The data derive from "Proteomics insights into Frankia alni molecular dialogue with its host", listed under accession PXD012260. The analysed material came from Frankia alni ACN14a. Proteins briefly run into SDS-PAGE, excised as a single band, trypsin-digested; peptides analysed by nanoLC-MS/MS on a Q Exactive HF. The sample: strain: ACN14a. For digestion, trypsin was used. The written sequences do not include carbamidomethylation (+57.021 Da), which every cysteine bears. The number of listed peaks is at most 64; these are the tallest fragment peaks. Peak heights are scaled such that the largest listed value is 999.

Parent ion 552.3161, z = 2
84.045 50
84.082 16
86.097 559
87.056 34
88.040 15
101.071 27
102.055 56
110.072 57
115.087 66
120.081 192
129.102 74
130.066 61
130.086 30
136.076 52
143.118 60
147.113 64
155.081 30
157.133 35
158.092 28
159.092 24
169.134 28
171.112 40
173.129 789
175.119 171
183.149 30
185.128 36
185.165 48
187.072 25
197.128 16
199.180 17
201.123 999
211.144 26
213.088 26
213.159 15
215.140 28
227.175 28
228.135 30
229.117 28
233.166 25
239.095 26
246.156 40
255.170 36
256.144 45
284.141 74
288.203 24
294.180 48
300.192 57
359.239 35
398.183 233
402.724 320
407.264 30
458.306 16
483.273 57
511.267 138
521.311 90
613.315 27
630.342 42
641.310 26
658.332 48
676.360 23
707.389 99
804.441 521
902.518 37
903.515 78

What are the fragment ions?
- Imm-K-NH3, 84.082
- Imm-L/I, 86.097
- Imm-N, 87.056
- Imm-F, 120.081
- y1-H2O+, 129.102
- y1-NH3+, 130.086
- y1+, 147.113
- Imm-W, 159.092
- VP-CO internal, 169.134
- a2+, 173.129
- LV-CO internal, 185.165
- VP internal, 197.128
- b2+, 201.123
- LV internal, 213.159
- NL internal, 228.135
- PW-CO internal, 256.144
- PW internal, 284.141
- y2+, 294.180
- b3+, 300.192
- PWN internal, 398.183
- y6++, 402.724
- y3+, 407.264
- PWNL internal, 511.267
- y4+, 521.311
- PWNLF internal, 658.332
- y5+, 707.389
- y6+, 804.441
- y7+, 903.515

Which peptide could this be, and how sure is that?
{"SLVPWNLFK": "confident"}

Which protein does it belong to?
ATP-dependent helicase (FRAAL6332, Q0RC72), residues 363 to 371.

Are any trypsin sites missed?
None were missed.

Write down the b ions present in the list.
b2 and b3.

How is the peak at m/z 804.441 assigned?
The peak at m/z 804.441 is the ion y6+, which here means the last 6 residues (PWNLFK), charge 1+.